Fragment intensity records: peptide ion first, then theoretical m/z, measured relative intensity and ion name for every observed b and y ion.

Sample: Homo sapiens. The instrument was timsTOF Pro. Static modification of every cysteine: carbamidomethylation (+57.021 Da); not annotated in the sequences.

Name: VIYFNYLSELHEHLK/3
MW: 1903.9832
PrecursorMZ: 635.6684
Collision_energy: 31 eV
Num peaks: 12
376.223 432 b3
397.256 602 y3
663.357 524 y5
691.857 517 y11^2
765.391 999 y12^2
776.441 468 y6
846.923 716 y13^2
903.465 553 y14^2
905.484 418 y7
992.516 383 y8
1105.600 439 y9
1268.663 539 y10

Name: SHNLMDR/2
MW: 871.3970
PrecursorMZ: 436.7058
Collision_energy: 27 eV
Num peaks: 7
225.098 691 b2
339.141 416 b3
421.186 984 y3
452.225 348 b4
534.270 490 y4
583.266 935 b5
648.313 999 y5

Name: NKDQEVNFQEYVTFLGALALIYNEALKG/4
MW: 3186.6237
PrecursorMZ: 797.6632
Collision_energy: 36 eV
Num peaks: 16
317.218 614 y3
397.706 999 y7^2
615.273 432 b5
631.341 736 y6
714.342 358 b6
794.404 695 y7
798.370 729 b13^2
828.385 257 b7
907.488 169 y8
992.476 621 b17^2
1020.572 364 y9
1091.609 209 y10
1103.512 142 b9
1180.630 540 y21^2
1275.731 317 y12
1494.686 243 b12

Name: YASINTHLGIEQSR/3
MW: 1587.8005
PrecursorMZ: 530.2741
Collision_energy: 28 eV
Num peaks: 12
519.252 430 y4
520.778 659 y9^2
577.799 744 y10^2
632.336 53 y5
634.341 452 y11^2
650.314 516 b6
677.857 606 y12^2
689.358 999 y6
713.376 558 y13^2
802.442 436 y7
939.501 239 y8
1154.591 324 y10

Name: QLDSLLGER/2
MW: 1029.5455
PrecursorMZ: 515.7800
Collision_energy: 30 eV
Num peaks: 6
361.183 370 y3
474.267 820 y4
587.351 596 y5
674.383 999 y6
789.410 761 y7
902.494 357 y8

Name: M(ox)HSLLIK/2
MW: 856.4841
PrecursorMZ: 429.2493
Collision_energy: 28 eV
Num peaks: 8
260.197 720 y2
285.102 491 b2
372.134 876 b3
485.218 999 b4
573.397 540 y5
598.302 491 b5
710.456 524 y6
711.386 147 b6